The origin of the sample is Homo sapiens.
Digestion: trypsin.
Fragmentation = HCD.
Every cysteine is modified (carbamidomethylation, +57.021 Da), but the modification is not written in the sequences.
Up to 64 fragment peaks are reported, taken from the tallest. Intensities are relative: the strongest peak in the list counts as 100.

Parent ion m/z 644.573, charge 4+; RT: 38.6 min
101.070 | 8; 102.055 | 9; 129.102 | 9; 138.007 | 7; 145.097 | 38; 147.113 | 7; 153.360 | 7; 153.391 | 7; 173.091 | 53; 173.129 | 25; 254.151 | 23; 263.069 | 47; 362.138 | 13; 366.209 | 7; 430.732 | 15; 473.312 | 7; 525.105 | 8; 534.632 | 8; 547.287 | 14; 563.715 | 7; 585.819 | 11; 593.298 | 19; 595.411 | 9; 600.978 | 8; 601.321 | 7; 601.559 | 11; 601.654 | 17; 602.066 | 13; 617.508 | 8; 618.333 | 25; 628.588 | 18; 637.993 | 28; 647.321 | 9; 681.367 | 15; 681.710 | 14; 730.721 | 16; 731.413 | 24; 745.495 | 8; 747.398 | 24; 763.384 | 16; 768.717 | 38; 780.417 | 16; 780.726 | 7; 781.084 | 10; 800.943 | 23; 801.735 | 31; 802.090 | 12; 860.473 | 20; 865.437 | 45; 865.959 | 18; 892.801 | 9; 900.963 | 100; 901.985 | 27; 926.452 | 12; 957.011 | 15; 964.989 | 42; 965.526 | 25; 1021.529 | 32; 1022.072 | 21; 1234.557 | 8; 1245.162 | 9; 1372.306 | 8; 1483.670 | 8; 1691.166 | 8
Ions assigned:
- 900.963: y17(2+)
- 173.091: b2
- 263.069: DM(+15.99) internal
- 865.437: y16(2+)
- 964.989: y18(2+)
- 145.097: a2
- 768.717: y21(3+)
- 1021.529: y19(2+)
- 801.735: y22(3+)
- 731.413: y6
- 254.151: b3-18
- 681.367: y19(3+)
- 430.732: y7(2+)
- 547.287: y4
- 362.138: VDM(+15.99) internal
- 601.559: y22(4+)
- 102.055: immonium E
- 129.102: y1-18
- 600.978: y17(3+)
- 101.070: immonium Q
- 366.209: y6(2+)
- 147.113: y1
Match: ATVDM(+15.99)LQAEGGRIAQSAELADREK
Chance of being right: 90%
Elemental formula: C105H179N33O40S; Theoretical neutral mass: 2574.2708 Da; Matched intensity: 51%; Backbone bonds with an ion: 10 of 23; Precursor neutral mass: 2574.263 Da